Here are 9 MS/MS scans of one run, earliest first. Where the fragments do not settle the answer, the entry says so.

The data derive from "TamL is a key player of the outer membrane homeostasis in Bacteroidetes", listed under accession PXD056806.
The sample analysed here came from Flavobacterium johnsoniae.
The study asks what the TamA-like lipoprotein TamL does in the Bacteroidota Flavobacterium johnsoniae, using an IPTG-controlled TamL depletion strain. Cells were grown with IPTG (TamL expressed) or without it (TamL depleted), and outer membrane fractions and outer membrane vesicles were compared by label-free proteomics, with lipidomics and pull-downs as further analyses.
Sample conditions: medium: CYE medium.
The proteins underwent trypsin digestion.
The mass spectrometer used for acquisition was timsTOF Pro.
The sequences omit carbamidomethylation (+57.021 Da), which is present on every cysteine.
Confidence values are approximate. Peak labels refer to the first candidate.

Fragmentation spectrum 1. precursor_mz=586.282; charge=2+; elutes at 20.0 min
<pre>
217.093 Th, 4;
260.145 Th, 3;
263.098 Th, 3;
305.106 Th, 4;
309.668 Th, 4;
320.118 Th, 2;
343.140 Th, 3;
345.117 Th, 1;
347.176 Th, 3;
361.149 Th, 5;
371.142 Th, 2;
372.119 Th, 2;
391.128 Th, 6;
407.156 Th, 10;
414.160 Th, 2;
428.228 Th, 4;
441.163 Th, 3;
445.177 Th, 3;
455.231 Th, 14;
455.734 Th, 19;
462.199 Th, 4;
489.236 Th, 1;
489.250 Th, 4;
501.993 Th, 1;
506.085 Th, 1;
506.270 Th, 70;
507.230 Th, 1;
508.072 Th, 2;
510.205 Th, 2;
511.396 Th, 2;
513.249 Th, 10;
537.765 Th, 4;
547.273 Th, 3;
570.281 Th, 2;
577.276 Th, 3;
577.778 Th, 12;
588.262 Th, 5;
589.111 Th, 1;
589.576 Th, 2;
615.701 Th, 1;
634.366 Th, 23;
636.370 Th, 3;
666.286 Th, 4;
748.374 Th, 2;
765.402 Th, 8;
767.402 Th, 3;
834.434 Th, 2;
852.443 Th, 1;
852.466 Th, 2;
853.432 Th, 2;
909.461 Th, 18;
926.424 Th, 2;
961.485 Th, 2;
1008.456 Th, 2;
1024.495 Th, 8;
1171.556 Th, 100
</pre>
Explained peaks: y4 506.27, y5 634.37, y6 765.40, y7 852.44, y8 909.46, y8(2+) 455.23, y9 1024.50, b2 263.10, b4 407.16, b6 666.29, b8 926.42, y4-NH3 489.25, y6-NH3 748.37, y7-H2O 834.43, prec-H2O(2+) 577.28, prec-NH3(2+) 577.78, prec 1171.56, int. MK 260.15, int. SMK 347.18, int. DGSM 391.13
Hits:
* FDGSMKPYAR - near certain
Matched intensity: 72%
Protein match: TonB-linked outer membrane protein, SusC/RagA family (SAMN05444388_10231, A0A1M5IDF3)

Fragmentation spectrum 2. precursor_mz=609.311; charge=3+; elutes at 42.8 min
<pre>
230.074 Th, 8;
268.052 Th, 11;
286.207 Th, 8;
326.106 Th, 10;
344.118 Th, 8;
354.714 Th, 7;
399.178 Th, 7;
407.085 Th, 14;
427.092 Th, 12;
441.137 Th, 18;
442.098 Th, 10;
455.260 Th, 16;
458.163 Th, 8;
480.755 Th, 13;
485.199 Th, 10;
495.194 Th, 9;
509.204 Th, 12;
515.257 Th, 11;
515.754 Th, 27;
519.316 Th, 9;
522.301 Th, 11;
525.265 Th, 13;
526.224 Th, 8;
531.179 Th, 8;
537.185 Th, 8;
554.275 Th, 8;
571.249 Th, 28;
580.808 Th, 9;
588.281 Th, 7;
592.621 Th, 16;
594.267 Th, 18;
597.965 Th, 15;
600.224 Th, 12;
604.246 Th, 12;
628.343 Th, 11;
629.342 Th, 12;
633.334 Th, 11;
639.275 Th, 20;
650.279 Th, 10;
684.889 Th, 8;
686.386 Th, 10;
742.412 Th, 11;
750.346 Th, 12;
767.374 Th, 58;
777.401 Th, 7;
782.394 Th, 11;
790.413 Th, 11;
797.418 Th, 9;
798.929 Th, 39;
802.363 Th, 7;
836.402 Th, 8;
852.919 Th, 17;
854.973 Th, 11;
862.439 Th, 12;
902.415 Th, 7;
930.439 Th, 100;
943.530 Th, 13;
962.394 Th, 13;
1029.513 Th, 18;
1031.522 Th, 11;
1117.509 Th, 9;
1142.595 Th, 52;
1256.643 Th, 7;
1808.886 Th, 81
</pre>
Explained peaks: y6 767.37, y7 930.44, y8 1029.51, y8(2+) 515.26, y9 1142.60, y10(2+) 628.34, y11(2+) 684.89, y13(2+) 798.93, b2 230.07, b3 344.12, b4 458.16, b5 571.25, b7 797.42, y6-NH3 750.35, y13-NH3(2+) 790.41, b3-H2O 326.11, b4-NH3 441.14, int. NNII 455.26
Hits:
* NDNNIILVYPHDDRK - near certain
Matched intensity: 42%
Protein match: Transporter, CPA2 family (SAMN05444388_102239, A0A1M5ITT9)

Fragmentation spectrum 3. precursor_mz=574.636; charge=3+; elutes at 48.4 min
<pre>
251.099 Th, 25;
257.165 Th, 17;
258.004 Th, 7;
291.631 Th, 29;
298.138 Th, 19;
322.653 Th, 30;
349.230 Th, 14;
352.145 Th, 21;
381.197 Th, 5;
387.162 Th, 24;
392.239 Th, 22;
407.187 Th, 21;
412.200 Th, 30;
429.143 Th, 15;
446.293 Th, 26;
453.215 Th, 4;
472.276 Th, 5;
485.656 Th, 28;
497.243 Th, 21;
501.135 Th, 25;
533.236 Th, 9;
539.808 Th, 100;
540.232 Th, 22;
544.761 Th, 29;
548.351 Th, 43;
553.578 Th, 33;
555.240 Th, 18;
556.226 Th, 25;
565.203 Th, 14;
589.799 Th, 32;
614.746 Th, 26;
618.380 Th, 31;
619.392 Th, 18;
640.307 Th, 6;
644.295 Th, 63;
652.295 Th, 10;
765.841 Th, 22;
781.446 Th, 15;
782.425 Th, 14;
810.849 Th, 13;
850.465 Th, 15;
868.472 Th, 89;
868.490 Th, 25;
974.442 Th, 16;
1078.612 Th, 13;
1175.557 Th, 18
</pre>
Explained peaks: y4 446.29, y6 618.38, y7 781.45, y8 868.47, y10 1078.61, y10(2+) 539.81, b6 644.30, b6(2+) 322.65, b11 1175.56, y8-H2O 850.47, b5-H2O 555.24, b5-NH3 556.23, int. SNNA 387.16
Hits:
* EKSNNAPISYATVSLK - toss-up
* EKSNNAPISYATVSIK - toss-up

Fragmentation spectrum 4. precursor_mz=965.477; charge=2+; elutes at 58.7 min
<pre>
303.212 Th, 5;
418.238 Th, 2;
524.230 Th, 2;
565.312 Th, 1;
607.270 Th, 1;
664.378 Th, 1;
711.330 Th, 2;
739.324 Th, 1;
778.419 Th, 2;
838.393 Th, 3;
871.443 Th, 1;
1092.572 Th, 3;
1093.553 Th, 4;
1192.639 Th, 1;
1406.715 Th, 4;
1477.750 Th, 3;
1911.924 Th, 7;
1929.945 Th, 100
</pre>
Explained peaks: y2 303.21, y3 418.24, y4 565.31, y5 664.38, y6 778.42, y8 1092.57, y11 1406.72, y12 1477.75, y14(2+) 871.44, b5 524.23, b7 739.32, b8 838.39, b6-H2O 607.27, a7 711.33, prec 1929.95
Hits:
* TSTYATNVQWNVFDKR - near certain
Matched intensity: 91%
Protein match: TonB-dependent Receptor Plug Domain (SAMN05444388_10978, A0A1M5S0F2)

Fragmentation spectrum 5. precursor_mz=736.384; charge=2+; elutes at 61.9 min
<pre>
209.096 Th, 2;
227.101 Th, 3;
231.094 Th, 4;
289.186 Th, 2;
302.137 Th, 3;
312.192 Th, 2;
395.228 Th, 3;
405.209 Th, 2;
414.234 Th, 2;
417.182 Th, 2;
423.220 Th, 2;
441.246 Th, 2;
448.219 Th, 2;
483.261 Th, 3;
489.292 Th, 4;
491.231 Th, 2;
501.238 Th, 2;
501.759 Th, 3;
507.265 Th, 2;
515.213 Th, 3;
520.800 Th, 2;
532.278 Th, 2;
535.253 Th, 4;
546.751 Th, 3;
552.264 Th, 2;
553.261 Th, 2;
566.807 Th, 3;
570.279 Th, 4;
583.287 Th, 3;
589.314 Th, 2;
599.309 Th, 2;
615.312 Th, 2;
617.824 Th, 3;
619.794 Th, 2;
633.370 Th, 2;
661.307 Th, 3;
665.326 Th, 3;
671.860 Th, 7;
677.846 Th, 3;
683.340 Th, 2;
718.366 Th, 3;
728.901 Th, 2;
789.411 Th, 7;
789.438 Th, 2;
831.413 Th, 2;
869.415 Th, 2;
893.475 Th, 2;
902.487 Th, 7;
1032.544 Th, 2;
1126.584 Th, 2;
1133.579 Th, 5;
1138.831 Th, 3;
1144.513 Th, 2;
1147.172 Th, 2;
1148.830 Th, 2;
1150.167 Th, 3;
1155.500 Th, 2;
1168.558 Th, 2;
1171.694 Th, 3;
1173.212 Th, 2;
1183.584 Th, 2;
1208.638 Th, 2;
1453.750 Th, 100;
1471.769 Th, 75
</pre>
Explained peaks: y3 289.19, y5 532.28, y6 661.31, y7 789.41, y8 902.49, y12(2+) 671.86, b2 227.10, b5 570.28, b10 1183.58, y9-H2O(2+) 507.27, b2-H2O 209.10, b4-H2O 423.22, b5-H2O 552.26, b10-H2O(2+) 583.29, a3 312.19
Hits:
* EPITEIKEENAAK - very likely
Matched intensity: 15%
Protein match: Uncharacterized protein (SAMN05444388_102164, A0A1M5ILU5)

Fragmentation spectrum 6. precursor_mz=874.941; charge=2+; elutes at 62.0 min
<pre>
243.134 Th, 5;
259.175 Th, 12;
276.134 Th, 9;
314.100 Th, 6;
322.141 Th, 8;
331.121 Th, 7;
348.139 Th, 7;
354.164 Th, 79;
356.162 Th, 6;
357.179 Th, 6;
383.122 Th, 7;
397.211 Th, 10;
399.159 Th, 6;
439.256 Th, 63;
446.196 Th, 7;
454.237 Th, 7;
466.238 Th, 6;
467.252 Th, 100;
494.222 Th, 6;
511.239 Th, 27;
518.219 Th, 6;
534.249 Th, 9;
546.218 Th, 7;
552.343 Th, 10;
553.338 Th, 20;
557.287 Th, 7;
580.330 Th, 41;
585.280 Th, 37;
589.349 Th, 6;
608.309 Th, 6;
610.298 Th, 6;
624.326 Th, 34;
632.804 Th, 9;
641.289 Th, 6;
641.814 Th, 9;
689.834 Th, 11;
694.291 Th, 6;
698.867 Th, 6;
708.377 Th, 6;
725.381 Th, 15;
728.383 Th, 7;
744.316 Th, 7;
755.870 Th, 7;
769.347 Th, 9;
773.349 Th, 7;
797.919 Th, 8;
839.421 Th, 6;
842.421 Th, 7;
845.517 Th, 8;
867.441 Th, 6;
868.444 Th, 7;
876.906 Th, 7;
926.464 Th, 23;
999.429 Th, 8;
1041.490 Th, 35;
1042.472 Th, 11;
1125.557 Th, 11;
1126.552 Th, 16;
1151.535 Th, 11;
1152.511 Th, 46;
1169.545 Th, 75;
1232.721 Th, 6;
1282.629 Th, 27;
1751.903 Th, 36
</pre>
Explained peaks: y3 397.21, y5 624.33, y6 725.38, y7 839.42, y8 926.46, y9 1041.49, y10 1169.55, y10(2+) 585.28, y11 1282.63, y11(2+) 641.81, b2 243.13, b3 354.16, b4 467.25, b5 580.33, b10 1125.56, y4-NH3 494.22, y10-H2O 1151.54, y10-NH3 1152.51, y11-H2O(2+) 632.80, y12-NH3(2+) 689.83, a4 439.26, a5 552.34, int. IQD 357.18
Hits:
* ELE[-18.0106]IIQDSNTLNSYK - likely
* E[-18.0106]LEIIQDSNTLNSYK - long shot
Protein match: MORN repeat protein (Fjoh_0610, A5FMC4)

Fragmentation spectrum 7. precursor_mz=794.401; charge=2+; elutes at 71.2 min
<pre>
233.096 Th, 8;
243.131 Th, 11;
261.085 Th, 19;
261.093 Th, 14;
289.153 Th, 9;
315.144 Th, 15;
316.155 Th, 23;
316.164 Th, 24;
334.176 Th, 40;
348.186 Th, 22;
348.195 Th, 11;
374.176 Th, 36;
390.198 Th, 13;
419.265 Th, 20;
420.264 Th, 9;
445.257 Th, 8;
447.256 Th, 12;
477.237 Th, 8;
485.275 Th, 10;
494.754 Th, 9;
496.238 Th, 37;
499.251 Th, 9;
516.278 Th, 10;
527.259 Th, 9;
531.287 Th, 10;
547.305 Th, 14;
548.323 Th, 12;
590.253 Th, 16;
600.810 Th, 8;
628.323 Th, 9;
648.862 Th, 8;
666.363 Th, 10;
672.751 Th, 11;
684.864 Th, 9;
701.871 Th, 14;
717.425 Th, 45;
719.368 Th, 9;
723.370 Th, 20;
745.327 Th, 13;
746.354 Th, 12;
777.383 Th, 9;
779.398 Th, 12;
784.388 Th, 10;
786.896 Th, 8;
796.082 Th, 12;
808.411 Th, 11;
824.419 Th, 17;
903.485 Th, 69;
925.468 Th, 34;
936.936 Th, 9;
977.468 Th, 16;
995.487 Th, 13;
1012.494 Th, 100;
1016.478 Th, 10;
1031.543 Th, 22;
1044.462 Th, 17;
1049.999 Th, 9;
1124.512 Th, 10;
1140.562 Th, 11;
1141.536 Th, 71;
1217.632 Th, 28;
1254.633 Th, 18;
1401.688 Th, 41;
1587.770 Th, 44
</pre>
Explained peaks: y4 496.24, y6 723.37, y7 824.42, y8 925.47, y9 1012.49, y10 1141.54, y11 1254.63, y12 1401.69, b3 334.18, b4 447.26, y9-NH3 995.49, y10-NH3 1124.51, b3-H2O 316.16, a4 419.27, int. SFLQ[+0.9840] 477.24
Hits:
* VSFLQ[+0.9840]STTNLDFSK - near certain
Matched intensity: 39%

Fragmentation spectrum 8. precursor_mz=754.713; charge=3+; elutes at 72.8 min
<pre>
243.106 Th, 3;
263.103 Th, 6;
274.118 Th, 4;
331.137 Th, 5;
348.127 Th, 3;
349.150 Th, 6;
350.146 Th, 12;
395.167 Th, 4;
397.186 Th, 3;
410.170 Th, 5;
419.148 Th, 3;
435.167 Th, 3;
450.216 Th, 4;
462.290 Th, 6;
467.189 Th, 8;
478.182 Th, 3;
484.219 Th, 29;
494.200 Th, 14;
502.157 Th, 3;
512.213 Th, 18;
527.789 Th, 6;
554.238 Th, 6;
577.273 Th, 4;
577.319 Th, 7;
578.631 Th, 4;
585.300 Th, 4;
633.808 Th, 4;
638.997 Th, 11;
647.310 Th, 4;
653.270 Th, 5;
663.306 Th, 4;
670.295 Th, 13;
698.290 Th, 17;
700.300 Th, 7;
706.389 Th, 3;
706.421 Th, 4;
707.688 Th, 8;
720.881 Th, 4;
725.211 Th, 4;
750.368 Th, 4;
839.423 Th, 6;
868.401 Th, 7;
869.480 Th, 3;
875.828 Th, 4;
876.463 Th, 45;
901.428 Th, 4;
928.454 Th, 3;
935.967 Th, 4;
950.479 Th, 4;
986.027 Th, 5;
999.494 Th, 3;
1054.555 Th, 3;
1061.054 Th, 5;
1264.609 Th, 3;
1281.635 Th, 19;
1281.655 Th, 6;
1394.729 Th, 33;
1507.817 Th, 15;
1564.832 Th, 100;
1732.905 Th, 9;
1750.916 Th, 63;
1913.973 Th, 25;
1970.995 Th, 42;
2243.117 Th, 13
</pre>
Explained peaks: y4 462.29, y5 577.32, y11 1281.64, y12 1394.73, y13 1507.82, y14 1564.83, y15 1750.92, y16 1913.97, y17 1971.00, b4 349.15, b5 512.21, b6 698.29, b8 868.40, y11-NH3 1264.61, y15-H2O 1732.91, b3-H2O 274.12, b4-H2O 331.14, b5-H2O 494.20, a5 484.22, a6 670.30, int. FGYW 554.24
Hits:
* SGFGYWGILNNNAYKN[+0.9840]TITK - very likely
Matched intensity: 64%
Protein match: Porin (SAMN05444388_101124, A0A1M5FVJ1)

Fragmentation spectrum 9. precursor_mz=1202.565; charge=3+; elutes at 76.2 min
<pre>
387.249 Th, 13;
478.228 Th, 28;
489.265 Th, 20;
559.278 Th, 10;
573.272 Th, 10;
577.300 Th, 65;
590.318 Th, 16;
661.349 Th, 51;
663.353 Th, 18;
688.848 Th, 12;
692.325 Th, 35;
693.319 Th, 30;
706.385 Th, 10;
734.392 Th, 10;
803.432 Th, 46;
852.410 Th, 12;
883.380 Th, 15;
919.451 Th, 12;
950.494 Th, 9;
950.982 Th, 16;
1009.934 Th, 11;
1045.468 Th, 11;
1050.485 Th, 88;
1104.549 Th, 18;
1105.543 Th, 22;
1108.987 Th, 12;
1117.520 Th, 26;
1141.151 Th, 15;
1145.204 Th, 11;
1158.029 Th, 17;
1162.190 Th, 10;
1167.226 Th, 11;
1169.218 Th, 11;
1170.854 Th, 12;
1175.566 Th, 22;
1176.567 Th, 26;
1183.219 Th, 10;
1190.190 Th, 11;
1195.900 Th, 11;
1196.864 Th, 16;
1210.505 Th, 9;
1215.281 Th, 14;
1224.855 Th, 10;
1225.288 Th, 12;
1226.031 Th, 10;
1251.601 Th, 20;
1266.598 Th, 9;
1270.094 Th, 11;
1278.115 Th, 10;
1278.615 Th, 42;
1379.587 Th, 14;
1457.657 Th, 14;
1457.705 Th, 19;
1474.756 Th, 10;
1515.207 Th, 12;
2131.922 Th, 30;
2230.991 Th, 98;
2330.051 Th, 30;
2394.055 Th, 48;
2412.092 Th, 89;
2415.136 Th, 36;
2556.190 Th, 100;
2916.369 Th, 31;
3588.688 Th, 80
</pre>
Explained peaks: y4 489.27, y5 590.32, y6 661.35, y8 803.43, y10 1104.55, y11 1175.57, y14 1474.76, y16(2+) 852.41, y18(2+) 950.49, y22 2330.05, y24 2556.19, y24(2+) 1278.62, y27(2+) 1457.66, y28(2+) 1515.21, y32(3+) 1145.20, b5 478.23, b6 577.30, b7 692.33, b10 1050.49, b20 2131.92, b21 2230.99, y14-NH3 1457.71, y24-NH3(2+) 1270.09, b6-H2O 559.28, prec-NH3(3+) 1196.86, y11 13C 1176.57
Hits:
* TAAAYVDPNFPENNSDPVNN[+0.9840]VTVAWDAAATNEVK - toss-up
* TAAAYVDPNFPENNSDPVN[+0.9840]NVTVAWDAAATNEVK - long shot
* TAAAYVDPNFPENN[+0.9840]SDPVNNVTVAWDAAATNEVK - long shot
* TAAAYVDPNFPEN[+0.9840]NSDPVNNVTVAWDAAATNEVK - long shot
Protein match: RagB/SusD domain protein (Fjoh_4558, A5FB66)